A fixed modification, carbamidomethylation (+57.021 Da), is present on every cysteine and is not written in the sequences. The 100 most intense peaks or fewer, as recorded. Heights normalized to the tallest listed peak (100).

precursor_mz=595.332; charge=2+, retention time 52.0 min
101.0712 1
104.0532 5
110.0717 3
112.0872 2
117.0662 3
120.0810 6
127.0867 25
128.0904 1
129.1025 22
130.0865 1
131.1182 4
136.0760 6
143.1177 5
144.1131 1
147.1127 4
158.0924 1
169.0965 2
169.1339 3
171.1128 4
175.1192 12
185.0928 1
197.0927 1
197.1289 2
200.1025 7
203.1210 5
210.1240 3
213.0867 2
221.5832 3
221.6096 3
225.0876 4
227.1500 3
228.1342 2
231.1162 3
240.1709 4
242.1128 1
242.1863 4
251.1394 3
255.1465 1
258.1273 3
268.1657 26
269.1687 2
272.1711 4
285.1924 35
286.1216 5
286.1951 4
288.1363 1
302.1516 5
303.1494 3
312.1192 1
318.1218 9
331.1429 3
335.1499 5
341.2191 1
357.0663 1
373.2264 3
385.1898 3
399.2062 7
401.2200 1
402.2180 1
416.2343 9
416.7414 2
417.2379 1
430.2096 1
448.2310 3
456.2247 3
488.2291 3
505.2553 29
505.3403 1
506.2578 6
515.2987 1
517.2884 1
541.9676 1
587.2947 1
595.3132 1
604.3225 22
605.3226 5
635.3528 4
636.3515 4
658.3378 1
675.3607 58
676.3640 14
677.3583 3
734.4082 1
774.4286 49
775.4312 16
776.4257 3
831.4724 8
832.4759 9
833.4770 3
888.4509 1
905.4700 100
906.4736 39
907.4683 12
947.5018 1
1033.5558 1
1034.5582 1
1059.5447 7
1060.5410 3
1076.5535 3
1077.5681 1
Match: [+43.0058]-IKMVAVGICR
Estimated confidence: confident
Mods: carbamylation on the N-terminus | Formula: C50H92N16O13S2 | Matched intensity: 72% | Measured neutral mass: 1188.649 Da | Residues the ladder does not order: none
What each peak is: imm. M (104.0532); imm. R-NH3 (112.0872); a1 (129.1025); int. VA-CO (143.1177); y1-NH3 (158.0924); int. VA (171.1128); y1 (175.1192); int. MV-CO (203.1210); int. AVG (228.1342); int. MV (231.1162); b2-NH3 (268.1657); b2-NH3 isotope (269.1687); b2 (285.1924); b2 isotope (286.1951); int. MVA (302.1516); y2-NH3 (318.1218); int. GIC (331.1429); y2 (335.1499); int. AVGI (341.2191); b3-NH3 (399.2062); int. MVAV (401.2200); b3 (416.2343); b3 isotope (417.2379); int. VGIC (430.2096); y3 (448.2310); y4-NH3 (488.2291); y4 (505.2553); y4 isotope (506.2578); b4 (515.2987); y9++ (517.2884); y5-NH3 (587.2947); y5 (604.3225); y5 isotope (605.3226); y6-NH3 (658.3378); y6 (675.3607); y6 isotope (676.3640); y7 (774.4286); y7 isotope (775.4312); y8-NH3 (888.4509); y8 (905.4700); y8 isotope (906.4736); y9 (1033.5558); y9 isotope (1034.5582)

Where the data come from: Organism(s): Homo sapiens. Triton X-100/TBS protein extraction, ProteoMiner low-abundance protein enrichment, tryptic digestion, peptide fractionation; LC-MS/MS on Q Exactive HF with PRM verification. Fragmentation was done with HCD.